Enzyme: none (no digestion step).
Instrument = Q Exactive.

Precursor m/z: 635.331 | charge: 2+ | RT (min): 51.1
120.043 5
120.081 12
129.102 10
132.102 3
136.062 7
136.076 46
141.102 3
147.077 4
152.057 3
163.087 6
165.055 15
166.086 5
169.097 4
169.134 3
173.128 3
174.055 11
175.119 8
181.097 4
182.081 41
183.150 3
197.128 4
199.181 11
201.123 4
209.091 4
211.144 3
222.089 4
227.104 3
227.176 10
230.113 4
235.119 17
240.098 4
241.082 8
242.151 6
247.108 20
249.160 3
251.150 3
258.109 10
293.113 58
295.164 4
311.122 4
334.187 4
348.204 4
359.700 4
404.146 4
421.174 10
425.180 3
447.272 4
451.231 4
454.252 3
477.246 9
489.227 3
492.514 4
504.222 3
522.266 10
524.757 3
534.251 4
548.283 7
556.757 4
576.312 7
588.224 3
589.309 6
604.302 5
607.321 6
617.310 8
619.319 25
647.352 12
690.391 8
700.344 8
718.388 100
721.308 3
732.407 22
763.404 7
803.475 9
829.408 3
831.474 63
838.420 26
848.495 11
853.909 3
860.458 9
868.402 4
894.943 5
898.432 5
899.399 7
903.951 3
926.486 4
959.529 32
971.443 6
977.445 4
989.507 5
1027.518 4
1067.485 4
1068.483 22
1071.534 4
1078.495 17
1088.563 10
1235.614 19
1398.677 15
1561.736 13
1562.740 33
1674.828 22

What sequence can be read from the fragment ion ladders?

The precursor ion (m/z 635.331, charge 2+) has a neutral mass of 1268.647 Da.

From a start of one proton (1.007), the b ions read from the N-terminal end:
b2 197.128: +196.121 = maybe P + V; order not shown
b3 334.187: +137.059 = H
b4 447.272: +113.085 = L/I
b5 576.312: +129.040 = E
b6 647.352: +71.040 = A
b7 718.388: +71.036 = A
b8 831.474: +113.086 = L/I
b9 959.529: +128.055 = Q
b10 1088.563: +129.034 = E
How far from the last b ion to MH+ minus water? 163.08 = Y

Together the steps give [gap 196.121]HLEAALQEY, with each open stretch written as its mass. L stands for leucine or isoleucine, which have the same mass.

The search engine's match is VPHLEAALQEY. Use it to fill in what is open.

196.121 = VP (calculated 196.121)
Calculated mass 1268.640 Da; observed 1268.647 Da.

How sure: confident
What each peak is: y1 at 182.081, y2 at 311.122, b2 at 197.128, b3 at 334.187, b4 at 447.272, b5 at 576.312, b6 at 647.352, b7 at 718.388, b7^2+ at 359.700, b8 at 831.474, b9 at 959.529, b10 at 1088.563, y2-H2O at 293.113, y3-H2O at 421.174, y4-H2O at 534.251, b10-NH3 at 1071.534, a2 at 169.134, a7 at 690.391, a8 at 803.475, internal-PHL at 348.204, internal-HLEA at 451.231, internal-PHLE at 477.246, internal-PHLEA at 548.283, internal-PHLEAA at 619.319, imm Y at 136.076